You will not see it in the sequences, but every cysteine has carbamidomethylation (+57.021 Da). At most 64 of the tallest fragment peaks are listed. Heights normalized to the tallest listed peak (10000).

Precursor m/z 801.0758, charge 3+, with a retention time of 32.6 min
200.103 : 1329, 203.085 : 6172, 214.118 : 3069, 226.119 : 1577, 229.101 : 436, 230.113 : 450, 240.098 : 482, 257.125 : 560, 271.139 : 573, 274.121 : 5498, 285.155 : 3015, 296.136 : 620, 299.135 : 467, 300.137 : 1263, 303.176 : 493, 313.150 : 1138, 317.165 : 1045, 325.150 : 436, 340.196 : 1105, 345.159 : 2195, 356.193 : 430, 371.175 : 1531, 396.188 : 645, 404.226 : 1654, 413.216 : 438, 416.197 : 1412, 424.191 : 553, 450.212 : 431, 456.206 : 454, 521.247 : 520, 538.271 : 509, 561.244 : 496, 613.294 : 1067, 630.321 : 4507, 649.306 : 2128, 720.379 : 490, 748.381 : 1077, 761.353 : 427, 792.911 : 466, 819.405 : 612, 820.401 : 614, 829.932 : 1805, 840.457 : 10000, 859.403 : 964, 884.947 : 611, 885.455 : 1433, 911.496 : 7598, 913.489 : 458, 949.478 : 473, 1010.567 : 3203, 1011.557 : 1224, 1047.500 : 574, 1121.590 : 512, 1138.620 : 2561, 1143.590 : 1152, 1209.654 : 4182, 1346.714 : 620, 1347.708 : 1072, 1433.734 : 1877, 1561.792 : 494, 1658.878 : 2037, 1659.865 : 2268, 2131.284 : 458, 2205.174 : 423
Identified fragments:
303.176 y(2) +QR
404.226 y(3) +T
630.321 y(5) +PE
840.457 y(7) +PL
911.496 y(8) +A
1010.567 y(9) +V
1138.620 y(10) +Q
1209.654 y(11) +A
1346.714 y(12) +H
1433.734 y(13) +S
1561.792 y(14) +Q
1658.878 y(15) +P
829.932 y(15)²⁺
203.085 b(2) +AM
274.121 b(3) +A
345.159 b(4) +A
416.197 b(5) +A
613.294 y(5)-NH3
1121.590 y(10)-NH3
884.947 y(16)-H2O²⁺
885.455 y(16)-NH3²⁺
949.478 y(17)-NH3²⁺
317.165 a(4)
200.103 int. AQ
214.118 int. AAA
226.119 int. QP
230.113 int. TQ
257.125 int. QQ
271.139 int. AAQ
285.155 int. AAAA
296.136 int. SHA
313.150 int. PQS
424.191 int. QSHA
450.212 int. PQSH
456.206 int. PETQ
521.247 int. PQSHA
649.306 int. PQSHAQ
Best candidate: AMAAAAQQPQSHAQVAPLPETQR - 0.99
Modified residues: none | Error: +3.6 ppm | Bond coverage: 16 of 22 | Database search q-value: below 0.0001 | Protein's organism: Leishmania mexicana | Precursor neutral mass: 2400.206 Da

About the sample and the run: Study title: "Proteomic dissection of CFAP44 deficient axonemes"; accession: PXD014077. In terms of species, the sample is from Leishmania mexicana MHOM/GT/2001/U1103. Sample details: strain: MHOM/GT/2001/U1103 Cas9 T7; material: flagellar skeletons (axonemes) of promastigotes; genotype: parental (Cas9 T7); extract: detergent- and salt-insoluble flagellar skeleton fraction. Cleaved with trypsin. For these measurements the instrument was Q Exactive and fragmentation was done by HCD.